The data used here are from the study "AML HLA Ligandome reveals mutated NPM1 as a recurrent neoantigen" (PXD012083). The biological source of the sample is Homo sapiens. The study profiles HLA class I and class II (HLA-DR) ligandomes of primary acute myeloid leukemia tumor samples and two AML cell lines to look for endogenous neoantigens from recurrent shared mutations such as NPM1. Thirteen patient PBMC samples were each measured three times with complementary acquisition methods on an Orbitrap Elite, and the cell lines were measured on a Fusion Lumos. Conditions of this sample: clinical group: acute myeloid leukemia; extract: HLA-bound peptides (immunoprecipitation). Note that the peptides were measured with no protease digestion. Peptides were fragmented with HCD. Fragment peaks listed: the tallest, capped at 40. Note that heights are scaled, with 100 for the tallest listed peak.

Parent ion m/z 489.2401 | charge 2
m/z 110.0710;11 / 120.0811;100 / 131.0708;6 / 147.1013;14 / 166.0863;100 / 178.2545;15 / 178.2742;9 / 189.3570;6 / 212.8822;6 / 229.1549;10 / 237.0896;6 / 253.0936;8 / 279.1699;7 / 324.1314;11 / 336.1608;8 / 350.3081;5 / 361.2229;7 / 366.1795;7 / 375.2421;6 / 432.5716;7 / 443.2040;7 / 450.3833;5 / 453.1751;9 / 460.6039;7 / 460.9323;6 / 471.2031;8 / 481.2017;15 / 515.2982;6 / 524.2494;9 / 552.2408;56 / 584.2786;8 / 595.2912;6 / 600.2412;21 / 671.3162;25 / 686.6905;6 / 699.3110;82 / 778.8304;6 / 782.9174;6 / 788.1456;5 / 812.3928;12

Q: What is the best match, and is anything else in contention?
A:
1. VEHDAFIF | 0.98

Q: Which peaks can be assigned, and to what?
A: 166.0863 y1, 279.1699 y2, 366.1795 b3, 481.2017 b4, 552.2408 b5, 699.3110 b6, 812.3928 b7, 524.2494 a5, 671.3162 a6, 253.0936 HD internal, 324.1314 HDA internal, 453.1751 EHDA internal, 110.0710 imm. H, 120.0811 imm. F

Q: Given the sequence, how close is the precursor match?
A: Calculation gives m/z 489.2400, hence an error of +0.2 ppm.

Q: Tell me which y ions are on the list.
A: y1 and y2.

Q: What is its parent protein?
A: Nuclear pore complex protein Nup160 (NUP160, Q12769), residues 293 to 300.

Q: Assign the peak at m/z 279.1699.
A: The peak at m/z 279.1699 is the ion y2, which here means the last 2 residues (IF), charge 1+.